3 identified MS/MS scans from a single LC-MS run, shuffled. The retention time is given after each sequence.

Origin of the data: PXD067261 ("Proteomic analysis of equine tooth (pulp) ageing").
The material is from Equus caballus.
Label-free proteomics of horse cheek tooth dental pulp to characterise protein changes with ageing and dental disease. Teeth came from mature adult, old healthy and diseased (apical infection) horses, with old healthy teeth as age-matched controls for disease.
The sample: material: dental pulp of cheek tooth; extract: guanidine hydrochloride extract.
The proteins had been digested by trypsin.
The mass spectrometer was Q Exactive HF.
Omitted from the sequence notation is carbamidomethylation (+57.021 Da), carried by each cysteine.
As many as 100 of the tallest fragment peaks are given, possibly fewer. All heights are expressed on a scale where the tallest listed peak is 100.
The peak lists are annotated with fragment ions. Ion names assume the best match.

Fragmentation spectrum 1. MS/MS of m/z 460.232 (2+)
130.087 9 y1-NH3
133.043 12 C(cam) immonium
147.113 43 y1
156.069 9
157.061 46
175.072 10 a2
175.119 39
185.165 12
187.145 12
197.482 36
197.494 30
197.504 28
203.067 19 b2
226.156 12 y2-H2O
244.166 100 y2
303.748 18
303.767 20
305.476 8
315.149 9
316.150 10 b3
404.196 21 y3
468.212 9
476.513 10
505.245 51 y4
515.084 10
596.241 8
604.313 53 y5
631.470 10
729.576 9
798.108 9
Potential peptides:
* SDIVTCPK, very high
Retention time: 24.7 min

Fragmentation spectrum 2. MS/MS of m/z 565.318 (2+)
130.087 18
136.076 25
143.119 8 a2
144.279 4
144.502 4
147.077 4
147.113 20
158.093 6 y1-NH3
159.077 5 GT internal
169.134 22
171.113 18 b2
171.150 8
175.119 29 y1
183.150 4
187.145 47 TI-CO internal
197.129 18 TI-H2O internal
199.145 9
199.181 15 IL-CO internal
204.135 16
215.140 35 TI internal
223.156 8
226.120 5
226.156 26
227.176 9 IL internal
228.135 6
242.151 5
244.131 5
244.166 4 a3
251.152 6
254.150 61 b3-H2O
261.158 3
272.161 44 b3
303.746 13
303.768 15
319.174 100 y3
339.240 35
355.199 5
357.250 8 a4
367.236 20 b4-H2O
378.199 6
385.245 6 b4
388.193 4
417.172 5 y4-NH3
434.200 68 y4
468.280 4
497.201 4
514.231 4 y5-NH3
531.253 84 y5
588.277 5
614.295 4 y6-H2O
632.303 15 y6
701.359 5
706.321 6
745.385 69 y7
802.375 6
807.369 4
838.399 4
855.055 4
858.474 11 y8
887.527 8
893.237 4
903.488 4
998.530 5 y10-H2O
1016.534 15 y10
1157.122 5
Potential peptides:
* LGTILTPN[Deamidated]GSR, very high
Retention time: 41.7 min

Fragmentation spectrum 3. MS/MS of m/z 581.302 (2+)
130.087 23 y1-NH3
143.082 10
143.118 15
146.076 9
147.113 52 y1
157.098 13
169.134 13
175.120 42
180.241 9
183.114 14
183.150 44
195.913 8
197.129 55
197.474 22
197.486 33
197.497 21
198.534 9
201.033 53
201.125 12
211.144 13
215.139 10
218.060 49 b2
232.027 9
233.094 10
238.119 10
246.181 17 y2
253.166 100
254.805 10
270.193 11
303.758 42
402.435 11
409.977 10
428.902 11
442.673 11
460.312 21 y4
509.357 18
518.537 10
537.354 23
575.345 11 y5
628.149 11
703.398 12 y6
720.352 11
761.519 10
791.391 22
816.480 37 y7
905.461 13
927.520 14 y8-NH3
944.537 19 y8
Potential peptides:
* GCQLQDTLVK, very high
Retention time: 35.5 min